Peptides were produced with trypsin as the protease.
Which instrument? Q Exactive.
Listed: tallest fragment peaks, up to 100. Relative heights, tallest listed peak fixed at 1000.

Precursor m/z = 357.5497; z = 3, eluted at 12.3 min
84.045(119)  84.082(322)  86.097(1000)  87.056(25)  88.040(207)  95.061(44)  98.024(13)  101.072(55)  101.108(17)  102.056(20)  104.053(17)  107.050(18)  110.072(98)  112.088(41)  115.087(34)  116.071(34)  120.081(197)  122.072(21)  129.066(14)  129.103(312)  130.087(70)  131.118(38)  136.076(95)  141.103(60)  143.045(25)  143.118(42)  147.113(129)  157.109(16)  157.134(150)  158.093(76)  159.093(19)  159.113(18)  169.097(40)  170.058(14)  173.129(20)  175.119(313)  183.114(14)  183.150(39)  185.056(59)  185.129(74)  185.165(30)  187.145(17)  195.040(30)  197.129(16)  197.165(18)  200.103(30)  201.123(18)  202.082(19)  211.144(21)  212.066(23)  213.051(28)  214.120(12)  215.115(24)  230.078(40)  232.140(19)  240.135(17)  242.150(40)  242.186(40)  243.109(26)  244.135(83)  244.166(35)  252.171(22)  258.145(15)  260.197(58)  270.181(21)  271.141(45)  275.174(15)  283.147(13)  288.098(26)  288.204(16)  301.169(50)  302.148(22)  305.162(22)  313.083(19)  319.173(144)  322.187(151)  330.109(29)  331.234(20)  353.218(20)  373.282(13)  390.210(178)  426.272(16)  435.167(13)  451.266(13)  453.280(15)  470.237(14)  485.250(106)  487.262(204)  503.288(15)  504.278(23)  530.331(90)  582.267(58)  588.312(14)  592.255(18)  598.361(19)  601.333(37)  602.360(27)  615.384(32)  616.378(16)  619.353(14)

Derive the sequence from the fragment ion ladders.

Since the precursor at m/z 357.5497 has charge 3+, its neutral mass is 1069.627 Da.

y ladder, starting at 19.018 for water plus a proton, read from the C-terminus:
y1 175.119: +156.101 = R
y2 232.140: +57.021 = G
y3 319.173: +87.033 = S
y4 390.210: +71.037 = A
y5 487.262: +97.052 = P
y6 588.312: +101.050 = T
From the final y ion to the whole peptide (MH+): 482.32 = an open gap

What the steps support is [482.32]TPASGR; they leave the rest open.

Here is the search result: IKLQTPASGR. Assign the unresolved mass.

The gap of 482.32 is IKLQ, calculated 482.322.
Whole peptide: calculated 1069.624 Da, measured 1069.627.

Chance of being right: 99%
Peak identities: Imm-Q-NH3 at 84.045, Imm-K-NH3 at 84.082, Imm-L/I at 86.097, Imm-Q at 101.072, Imm-K at 101.108, Imm-R-NH3 at 112.088, y1-H2O at 157.109, y1-NH3 at 158.093, y1 at 175.119, y2-NH3 at 215.115, y2 at 232.140, b2 at 242.186, y5++ at 244.135, y3-NH3 at 302.148, y3 at 319.173, y4 at 390.210, y5-NH3 at 470.237, y5 at 487.262, y6 at 588.312